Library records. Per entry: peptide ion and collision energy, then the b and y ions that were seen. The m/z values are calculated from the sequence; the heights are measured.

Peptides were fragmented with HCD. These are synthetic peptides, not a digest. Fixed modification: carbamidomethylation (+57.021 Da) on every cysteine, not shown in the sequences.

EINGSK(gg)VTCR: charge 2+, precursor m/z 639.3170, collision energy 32
1035.500 : 10000 [y8+], 436.197 : 9502 [y3+], 921.457 : 9199 [y7+], 535.266 : 7998 [y4+], 777.404 : 4199 [y5+], 461.232 : 3701 [y7++]
864.436 : 3401 [y6+], 335.150 : 3101 [y2+], 518.254 : 3101 [y8++], 175.119 : 2400 [y1+], 243.134 : 2400 [b2+]

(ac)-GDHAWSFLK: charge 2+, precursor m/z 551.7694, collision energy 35
147.113 : 10000 [y1+], 423.162 : 8301 [b4+], 352.125 : 6499 [b3+], 696.274 : 3899 [b6+], 260.197 : 3000 [y2+], 609.242 : 3000 [b5+]
751.414 : 2800 [y6+], 680.377 : 2100 [y5+], 494.297 : 2000 [y4+], 444.740 : 1700 [y7++], 843.342 : 1000 [b7+], 407.265 : 900 [y3+]

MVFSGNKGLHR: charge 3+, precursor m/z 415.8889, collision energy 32
508.275 : 10000 [y9++], 434.741 : 9702 [y8++], 482.283 : 7900 [y4+], 175.119 : 7002 [y1+], 868.475 : 4700 [y8+], 781.443 : 4099 [y7+]
557.809 : 2900 [y10++], 610.378 : 2900 [y5+], 312.178 : 2400 [y2+], 231.116 : 2300 [b2+], 391.225 : 2200 [y7++], 425.262 : 1300 [y3+]
724.421 : 900 [y6+], 305.693 : 700 [y5++], 362.714 : 700 [y6++], 156.593 : 200 [y2++]

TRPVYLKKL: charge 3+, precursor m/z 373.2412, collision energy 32
454.277 : 10000 [b4+], 260.197 : 5498 [y2+], 258.156 : 3899 [b2+], 617.341 : 3201 [b5+], 388.292 : 3101 [y3+], 501.376 : 1300 [y4+]
355.209 : 1100 [b3+], 730.425 : 900 [b6+], 858.520 : 900 [b7+], 664.439 : 700 [y5+], 132.102 : 400 [y1+], 251.192 : 300 [y4++]
332.723 : 300 [y5++], 382.257 : 200 [y6++], 430.784 : 200 [y7++], 493.811 : 100 [b8++]

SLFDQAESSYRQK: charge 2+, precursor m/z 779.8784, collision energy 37
968.480 : 10000 [y8+], 897.442 : 8198 [y7+], 768.400 : 7900 [y6+], 201.123 : 6699 [b2+], 1211.565 : 5000 [y10+], 1096.538 : 4600 [y9+]
681.368 : 2700 [y5+], 1358.634 : 2500 [y11+], 594.336 : 1500 [y4+], 431.272 : 1200 [y3+], 348.192 : 1100 [b3+], 463.219 : 1100 [b4+]
679.820 : 1100 [y11++], 606.286 : 1000 [y10++], 548.773 : 800 [y9++], 275.171 : 600 [y2+], 662.314 : 500 [b6+], 147.113 : 300 [y1+]
384.704 : 200 [y6++], 449.225 : 100 [y7++], 736.362 : 100 [y12++]

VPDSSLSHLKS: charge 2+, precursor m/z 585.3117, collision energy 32
535.777 : 10000 [y10++], 973.495 : 3701 [y9+], 858.468 : 2300 [y8+], 1070.548 : 2000 [y10+], 234.145 : 1700 [y2+], 571.320 : 1000 [y5+]
771.436 : 800 [y7+], 532.790 : 600 [b10++], 936.479 : 600 [b9+], 106.050 : 500 [y1+], 197.128 : 500 [b2+], 347.229 : 500 [y3+]
484.288 : 500 [y4+], 684.404 : 500 [y6+], 823.394 : 400 [b8+], 312.155 : 300 [b3+], 487.251 : 300 [y9++], 412.201 : 200 [b8++]
429.738 : 200 [y8++], 468.743 : 200 [b9++], 686.336 : 200 [b7+], 399.187 : 100 [b4+]

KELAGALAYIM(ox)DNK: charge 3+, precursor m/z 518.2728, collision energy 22
683.409 : 10000 [b7+], 799.365 : 9502 [y6+], 570.325 : 8999 [b6+], 754.446 : 8101 [b8+], 636.302 : 7402 [y5+], 400.186 : 4900 [y6++]
870.403 : 4800 [y7+], 523.218 : 4399 [y4+], 435.705 : 2900 [y7++], 917.509 : 2900 [b9+], 377.727 : 2800 [b8++], 318.655 : 1700 [y5++]
342.208 : 1700 [b7++], 459.258 : 1000 [b9++], 261.156 : 700 [y2+], 492.247 : 600 [y8++], 376.183 : 500 [y3+], 499.287 : 500 [b5+]
147.113 : 300 [y1+], 285.666 : 300 [b6++], 515.800 : 300 [b10++], 371.229 : 100 [b3+], 983.487 : 100 [y8+], 1030.593 : 100 [b10+]

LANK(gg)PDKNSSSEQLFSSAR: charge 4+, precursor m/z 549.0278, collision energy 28
567.289 : 10000 [y5+], 420.220 : 7998 [y4+], 757.366 : 4800 [b13++], 680.373 : 3000 [y6+], 693.336 : 2700 [b12++], 813.908 : 1700 [b14++]
333.188 : 1500 [y3+], 541.309 : 1500 [b4+], 284.148 : 1000 [y5++], 628.815 : 700 [b11++], 185.128 : 600 [b2+], 585.299 : 500 [b10++]
808.431 : 500 [y7+], 175.119 : 400 [y1+], 505.246 : 400 [b13+++], 246.156 : 300 [y2+], 299.171 : 300 [b3+], 340.690 : 300 [y6++]
462.560 : 300 [b12+++], 670.328 : 300 [y17+++], 210.614 : 200 [y4++], 541.783 : 200 [b9++], 1169.591 : 200 [b10+], 753.389 : 100 [b6+]
1385.666 : 100 [b12+]

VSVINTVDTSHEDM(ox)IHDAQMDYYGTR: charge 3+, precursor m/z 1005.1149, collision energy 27
1308.042 : 10000 [y22++], 1150.963 : 6631 [y19++], 1200.497 : 5283 [y20++], 1251.021 : 4944 [y21++], 1219.505 : 4495 [y10+], 286.176 : 4382 [b3+]
1364.584 : 3708 [y23++], 659.315 : 3484 [y5+], 1093.449 : 2472 [y18++], 187.108 : 2360 [b2+], 1042.925 : 2360 [y17++], 678.786 : 2135 [y11++]
1104.478 : 2135 [y9+], 399.260 : 1573 [b4+], 1356.564 : 1461 [y11+], 905.382 : 1349 [y7+], 955.433 : 1349 [b17++], 175.119 : 1011 [y1+]
897.920 : 1011 [b16++], 1397.654 : 1011 [b13+], 930.880 : 787 [y15++], 1259.547 : 787 [b22++]

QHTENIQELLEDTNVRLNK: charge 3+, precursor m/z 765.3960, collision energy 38
1088.569 : 10000 [y9+], 844.500 : 7700 [y7+], 959.527 : 6802 [y8+], 1201.654 : 5801 [y10+], 610.258 : 4299 [b5+], 723.342 : 3401 [b6+]
743.452 : 2700 [y6+], 261.156 : 2200 [y2+], 833.389 : 2100 [b14++], 980.443 : 2100 [b8+], 266.125 : 2000 [b2+], 530.341 : 2000 [y4+]
147.113 : 1899 [y1+], 1314.738 : 1700 [y11+], 362.175 : 1500 [b6++], 629.409 : 1400 [y5+], 851.401 : 1200 [b7+], 1443.780 : 1200 [y12+]
374.240 : 1000 [y3+], 490.725 : 800 [b8++], 1093.527 : 800 [b9+], 422.754 : 700 [y7++], 426.204 : 700 [b7++], 544.788 : 700 [y9++]
601.330 : 700 [y10++], 367.172 : 300 [b3+], 480.267 : 300 [y8++], 496.215 : 300 [b4+], 305.633 : 200 [b5++]

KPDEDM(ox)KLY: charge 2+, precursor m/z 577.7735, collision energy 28
487.237 : 10000 [b8++], 860.382 : 3889 [b7+], 295.165 : 2222 [y2+], 430.695 : 1945 [b7++], 585.251 : 1945 [b5+], 1026.445 : 1945 [y8+]
182.081 : 1666 [y1+], 732.287 : 1666 [b6+], 513.726 : 1389 [y8++], 226.155 : 1111 [b2+], 570.296 : 1111 [y4+], 929.392 : 833 [y7+]
341.182 : 555 [b3+], 814.365 : 555 [y6+], 973.466 : 555 [b8+], 470.225 : 278 [b4+]

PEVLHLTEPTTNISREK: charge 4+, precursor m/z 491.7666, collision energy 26
523.285 : 10000 [y9++], 519.289 : 9414 [y4+], 638.331 : 7646 [y11++], 288.661 : 4707 [b5++], 460.248 : 4707 [b8++], 576.314 : 4707 [b5+]
623.002 : 4119 [y16+++], 632.373 : 3530 [y5+], 579.988 : 2942 [y15+++], 587.807 : 2942 [y10++], 694.873 : 2942 [y12++], 746.416 : 2942 [y6+]
345.203 : 2354 [b6++], 509.270 : 2354 [y13+++], 227.103 : 1765 [b2+], 395.727 : 1765 [b7++], 424.235 : 1765 [y7++], 508.774 : 1765 [b9++]
559.298 : 1765 [b10++], 919.488 : 1765 [b8+], 316.690 : 1177 [y5++], 326.171 : 1177 [b3+], 373.711 : 1177 [y6++], 439.255 : 1177 [b4+]
606.651 : 1177 [b16+++], 609.822 : 1177 [b11++], 666.843 : 1177 [b12++], 847.463 : 1177 [y7+], 463.584 : 588 [y12+++], 763.402 : 588 [y13++]
1045.564 : 588 [y9+]

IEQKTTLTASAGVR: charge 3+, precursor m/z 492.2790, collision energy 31
489.278 : 10000 [y5+], 560.315 : 6802 [y6+], 661.363 : 5698 [y7+], 331.209 : 3501 [y3+], 402.246 : 3501 [y4+], 243.134 : 3000 [b2+]
976.542 : 2200 [y10+], 175.119 : 1600 [y1+], 875.495 : 1500 [y9+], 701.383 : 1300 [b6+], 774.447 : 1000 [y8+], 371.193 : 600 [b3+]
552.822 : 600 [y11++], 681.373 : 600 [y13++], 814.467 : 600 [b7+], 600.335 : 300 [b5+], 245.143 : 200 [y5++], 274.187 : 200 [y2+]
537.295 : 200 [b10++]